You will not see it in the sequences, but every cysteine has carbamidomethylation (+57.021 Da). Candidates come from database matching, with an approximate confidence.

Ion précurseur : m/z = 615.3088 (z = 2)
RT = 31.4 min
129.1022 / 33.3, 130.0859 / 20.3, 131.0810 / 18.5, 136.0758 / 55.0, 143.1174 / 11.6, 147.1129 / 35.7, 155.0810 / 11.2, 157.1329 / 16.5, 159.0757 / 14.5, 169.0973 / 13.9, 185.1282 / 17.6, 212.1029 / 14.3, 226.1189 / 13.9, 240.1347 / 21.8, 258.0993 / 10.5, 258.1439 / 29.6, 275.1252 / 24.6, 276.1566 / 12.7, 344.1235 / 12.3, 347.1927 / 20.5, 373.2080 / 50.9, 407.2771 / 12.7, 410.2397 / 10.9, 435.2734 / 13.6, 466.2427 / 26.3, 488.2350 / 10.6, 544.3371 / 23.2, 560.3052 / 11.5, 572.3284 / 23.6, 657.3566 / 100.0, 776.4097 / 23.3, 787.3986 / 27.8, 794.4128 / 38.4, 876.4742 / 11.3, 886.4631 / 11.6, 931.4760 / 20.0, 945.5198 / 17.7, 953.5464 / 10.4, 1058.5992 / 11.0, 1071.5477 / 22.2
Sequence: SAGGAVWLDPEK 99%
Modifications: none
Calculated monoisotopic mass: 1228.6088 Da
Precursor mass error: -4.7 ppm
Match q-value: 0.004
Measured neutral mass: 1228.603 Da
Stretches of unproven order: S1-A2, G3-A5, W7-L8
Peak annotations: y1+ (147.1129), y2+ (276.1566), y3+ (373.2080), y4+ (488.2350), y6+ (787.3986), y7+ (886.4631), y10+ (1071.5477), b2+ (159.0757), y1-H2O+ (129.1022), y1-NH3+ (130.0859), y2-H2O+ (258.1439), a2+ (131.0810)

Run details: The proteins were cleaved with trypsin. MS2 spectra: HCD, acquired on Q Exactive HF.